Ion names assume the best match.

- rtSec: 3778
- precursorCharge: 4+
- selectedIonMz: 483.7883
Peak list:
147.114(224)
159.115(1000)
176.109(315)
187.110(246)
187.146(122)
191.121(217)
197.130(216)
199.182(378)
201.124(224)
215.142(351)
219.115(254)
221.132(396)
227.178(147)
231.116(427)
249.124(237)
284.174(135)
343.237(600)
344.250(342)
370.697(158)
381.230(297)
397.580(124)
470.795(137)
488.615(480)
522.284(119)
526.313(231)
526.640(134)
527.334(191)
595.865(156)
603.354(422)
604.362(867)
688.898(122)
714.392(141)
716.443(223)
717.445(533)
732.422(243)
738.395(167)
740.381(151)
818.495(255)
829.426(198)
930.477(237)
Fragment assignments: 215.142: a2 | 397.580: y11 3+ | 470.795: y9 2+ | 488.615: y14 3+ | 526.313: y15 3+ | 527.334: y10 2+ | 595.865: y11 2+ | 688.898: y13 2+ | 714.392: y7 | 732.422: y14 2+
ID: EILLSADHIIIATGGRPR
Conf.: fairly confident
Modifications: none
Elemental formula: C85H146N26O25
Monoisotopic mass: 1931.0952 Da
Precursor error: +14.9 ppm
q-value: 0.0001
From protein: Thioredoxin reductase 2, mitochondrial (TXNRD2, Q9NNW7)
Protein positions: 176-193
Residues whose order the peaks leave open: E1-L3, A6-D7, A12-R18

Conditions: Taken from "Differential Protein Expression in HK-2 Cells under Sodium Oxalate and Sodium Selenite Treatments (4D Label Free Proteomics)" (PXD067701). Sample source (organism): Homo sapiens. Experimental condition: strain: HK-2; material: cells. The digestion used trypsin. Spectra were acquired by HCD fragmentation; the instrument was Q Exactive.